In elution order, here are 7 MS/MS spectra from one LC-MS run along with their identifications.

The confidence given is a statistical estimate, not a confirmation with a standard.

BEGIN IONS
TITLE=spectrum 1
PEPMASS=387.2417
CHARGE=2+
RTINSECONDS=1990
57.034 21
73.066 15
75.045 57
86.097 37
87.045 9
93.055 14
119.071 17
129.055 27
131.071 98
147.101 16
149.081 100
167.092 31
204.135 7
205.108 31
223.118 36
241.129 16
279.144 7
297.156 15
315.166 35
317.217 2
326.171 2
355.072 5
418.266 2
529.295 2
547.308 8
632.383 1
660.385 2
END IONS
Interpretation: LIETIGK (very likely, 90%)
Ions assigned: 86.10 immonium L/I; 204.14 y2; 317.22 y3; 418.27 y4; 529.30 y5-H2O; 547.31 y5; 660.39 y6

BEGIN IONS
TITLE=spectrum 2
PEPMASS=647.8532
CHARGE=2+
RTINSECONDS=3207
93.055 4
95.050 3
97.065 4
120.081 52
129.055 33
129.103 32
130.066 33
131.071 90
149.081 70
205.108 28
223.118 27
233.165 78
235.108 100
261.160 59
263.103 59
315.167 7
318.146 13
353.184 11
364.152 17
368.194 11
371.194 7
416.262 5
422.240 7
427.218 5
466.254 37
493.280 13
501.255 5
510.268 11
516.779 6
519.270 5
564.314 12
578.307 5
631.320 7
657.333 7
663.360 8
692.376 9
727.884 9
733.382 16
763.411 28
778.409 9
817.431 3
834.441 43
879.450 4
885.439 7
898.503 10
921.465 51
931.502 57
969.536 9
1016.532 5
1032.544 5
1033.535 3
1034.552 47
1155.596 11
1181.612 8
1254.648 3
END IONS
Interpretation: IFLSTSTELQR (near certain, 99%)
Ions assigned: 120.08 immonium F; 233.17 a2; 261.16 b2; 315.17 y5-NH3^2; 353.18 int. ELQ-H2O; 371.19 int. ELQ; 416.26 y3; 733.38 y6; 834.44 y7; 879.45 b8; 921.47 y8; 1016.53 y9-H2O; 1034.55 y9; 1181.61 y10

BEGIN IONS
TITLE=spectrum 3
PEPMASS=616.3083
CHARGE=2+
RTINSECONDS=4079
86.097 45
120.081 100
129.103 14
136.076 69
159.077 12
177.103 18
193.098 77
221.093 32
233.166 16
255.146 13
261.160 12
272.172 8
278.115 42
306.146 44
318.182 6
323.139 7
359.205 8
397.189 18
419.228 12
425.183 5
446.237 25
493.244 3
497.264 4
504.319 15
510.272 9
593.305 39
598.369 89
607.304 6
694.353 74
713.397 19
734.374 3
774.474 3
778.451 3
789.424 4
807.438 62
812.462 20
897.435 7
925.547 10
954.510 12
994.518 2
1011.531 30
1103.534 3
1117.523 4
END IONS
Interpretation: GYGFLTFSSPR (near certain, 99%)
Ions assigned: 86.10 immonium L/I; 120.08 immonium F; 136.08 immonium Y; 193.10 a2; 221.09 b2; 233.17 int. FL-CO; 255.15 y2-NH3; 261.16 int. FL; 272.17 y2; 278.12 b3; 318.18 int. GFL; 359.21 y3; 397.19 a4; 419.23 int. GFLT; 425.18 b4; 446.24 y4; 497.26 y9-H2O^2; 593.31 y5; 607.30 precursor-H2O^2; 694.35 y6; 789.42 y7-H2O; 807.44 y7; 954.51 y8; 1011.53 y9

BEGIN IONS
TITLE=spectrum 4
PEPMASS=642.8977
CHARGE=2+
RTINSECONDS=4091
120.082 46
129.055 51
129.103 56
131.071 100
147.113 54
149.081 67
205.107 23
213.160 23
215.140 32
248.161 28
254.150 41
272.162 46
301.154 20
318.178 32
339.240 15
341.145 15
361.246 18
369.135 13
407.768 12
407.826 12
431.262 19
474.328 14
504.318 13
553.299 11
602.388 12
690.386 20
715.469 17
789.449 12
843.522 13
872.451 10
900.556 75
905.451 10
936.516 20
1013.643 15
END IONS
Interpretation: LGTLGQLQILTK (near certain, 99%)
Ions assigned: 129.10 y1-H2O; 147.11 y1; 248.16 y2; 254.15 b3-H2O; 272.16 b3; 361.25 y3; 474.33 y4; 553.30 b6-NH3; 602.39 y5; 715.47 y6; 843.52 y7; 900.56 y8; 1013.64 y9

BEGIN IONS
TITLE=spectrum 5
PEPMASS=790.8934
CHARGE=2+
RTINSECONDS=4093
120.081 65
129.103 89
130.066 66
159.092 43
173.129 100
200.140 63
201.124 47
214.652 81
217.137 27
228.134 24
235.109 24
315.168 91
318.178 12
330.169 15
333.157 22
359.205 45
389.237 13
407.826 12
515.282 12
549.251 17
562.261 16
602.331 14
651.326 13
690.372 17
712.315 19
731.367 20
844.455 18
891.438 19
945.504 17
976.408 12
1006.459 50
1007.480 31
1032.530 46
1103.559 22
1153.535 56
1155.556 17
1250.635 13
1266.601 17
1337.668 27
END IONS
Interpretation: SINLFDNSSDVEIK (very likely, 90%)
Ions assigned: 120.08 immonium F; 129.10 y1-H2O; 173.13 a2; 201.12 b2; 315.17 b3; 389.24 y3; 690.37 y6; 891.44 b8; 1006.46 y9; 1153.54 y10; 1266.60 y11

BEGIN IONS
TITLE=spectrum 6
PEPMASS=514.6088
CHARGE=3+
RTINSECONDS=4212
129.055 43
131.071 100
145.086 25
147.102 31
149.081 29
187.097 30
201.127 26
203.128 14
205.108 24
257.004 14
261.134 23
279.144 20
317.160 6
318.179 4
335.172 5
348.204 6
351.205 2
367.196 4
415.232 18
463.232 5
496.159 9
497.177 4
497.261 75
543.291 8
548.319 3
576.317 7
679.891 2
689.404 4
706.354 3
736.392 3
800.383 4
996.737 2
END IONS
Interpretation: DLPHIIFYGAPGGGK (very likely, 90%)
Ions assigned: 201.13 a2; 318.18 y4; 415.23 y5; 463.23 b4; 543.29 y7; 548.32 a5; 576.32 b5; 689.40 b6; 706.35 y8

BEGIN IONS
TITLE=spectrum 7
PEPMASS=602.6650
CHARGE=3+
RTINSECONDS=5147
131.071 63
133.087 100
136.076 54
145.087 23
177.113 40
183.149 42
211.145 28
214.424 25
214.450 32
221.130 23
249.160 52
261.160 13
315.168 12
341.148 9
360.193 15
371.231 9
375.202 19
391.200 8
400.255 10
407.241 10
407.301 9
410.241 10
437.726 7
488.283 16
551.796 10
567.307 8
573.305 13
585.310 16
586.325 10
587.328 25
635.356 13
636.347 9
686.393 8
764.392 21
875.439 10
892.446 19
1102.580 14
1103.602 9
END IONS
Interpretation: YITVGGIPLQEFINNK (very likely, 90%)
Ions assigned: 136.08 immonium Y; 249.16 a2; 261.16 y2; 315.17 int. TVGG; 360.19 b3-H2O; 371.23 int. ITVG; 375.20 y3; 437.73 y7-H2O^2; 488.28 y4; 551.80 y9^2; 573.31 b6-H2O; 635.36 y5; 686.39 b7-H2O; 764.39 y6; 875.44 y7-NH3; 892.45 y7; 1102.58 y9

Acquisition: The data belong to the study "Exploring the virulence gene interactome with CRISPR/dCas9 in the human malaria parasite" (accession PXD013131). The sample was prepared from Plasmodium falciparum 3D7. The study identifies proteins associated with var virulence gene regulatory elements in Plasmodium falciparum by targeting a tagged, catalytically inactive Cas9 to var promoters or introns, cross-linking, and immunoprecipitating chromatin for label-free proteomics. A non-targeted dCas9 strain served as background control, with replicate immunoprecipitations per strain. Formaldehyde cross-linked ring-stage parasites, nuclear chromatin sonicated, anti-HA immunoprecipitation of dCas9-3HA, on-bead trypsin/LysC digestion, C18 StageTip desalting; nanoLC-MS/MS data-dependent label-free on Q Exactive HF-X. Recorded for this sample: strain: 3D7. The protease used was trypsin. Note that the data were acquired on Q Exactive HF-X with HCD fragmentation.